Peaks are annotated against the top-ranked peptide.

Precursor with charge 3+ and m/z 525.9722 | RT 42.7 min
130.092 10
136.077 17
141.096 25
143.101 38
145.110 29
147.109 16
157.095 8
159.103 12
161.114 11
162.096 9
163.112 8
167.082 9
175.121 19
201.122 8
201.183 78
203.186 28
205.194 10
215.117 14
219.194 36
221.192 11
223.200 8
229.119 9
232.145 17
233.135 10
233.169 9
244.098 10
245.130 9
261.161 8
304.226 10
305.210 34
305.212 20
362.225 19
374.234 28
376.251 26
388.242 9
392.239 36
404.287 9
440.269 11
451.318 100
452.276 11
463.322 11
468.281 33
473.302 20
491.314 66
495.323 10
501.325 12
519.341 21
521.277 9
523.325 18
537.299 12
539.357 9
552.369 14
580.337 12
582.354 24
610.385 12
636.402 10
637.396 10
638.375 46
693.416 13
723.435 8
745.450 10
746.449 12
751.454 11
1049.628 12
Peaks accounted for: {"y1 +K(+304.21)": 451.318, "y2 +M": 582.354, "b1 +(+304.21)-S": 392.239, "b2 +V": 491.314, "b3 +F": 638.375, "b4 +L": 751.454, "b2-18": 473.302, "a2": 463.322, "a3": 610.385, "whole tag": 305.210}
Leading candidate: (+304.21)-SVFLDQMK(+304.21)
Est. probability: 99%
Theoretical neutral mass: 1574.8952 Da | Precursor mass error: -0.3 ppm | Explained intensity: 30% | Backbone bonds with an ion: 6 of 7 | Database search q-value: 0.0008 | From protein: eIF5-mimic protein 1 (BZW2, Q9Y6E2) | Taxon: Homo sapiens

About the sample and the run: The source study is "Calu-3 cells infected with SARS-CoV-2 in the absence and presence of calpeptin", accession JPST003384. The sample under study is from Homo sapiens. Recorded for this sample: strain: Calu-3; material: cells. Enzyme: trypsin. Instrument for these spectra: TripleTOF 5600.